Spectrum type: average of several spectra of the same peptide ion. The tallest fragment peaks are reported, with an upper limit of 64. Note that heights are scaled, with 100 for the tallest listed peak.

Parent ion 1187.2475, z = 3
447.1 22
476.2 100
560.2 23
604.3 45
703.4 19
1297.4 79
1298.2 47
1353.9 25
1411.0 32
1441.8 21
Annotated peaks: 447.1: b4-NH3, 476.2: y4, 560.2: b5-NH3, 604.3: y5, 703.4: y6, 1297.4: y23 2+, 1353.9: y24 2+, 1411.0: y25 2+, 1441.8: y13
Sequence: NYGELYNILGWGEEYFAVNTEGHLSVKPFGR (prob. 60%)

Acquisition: Organism: Zea mays. Fragmented by HCD. Fragments were measured at unit resolution, so match them within 0.5 m/z.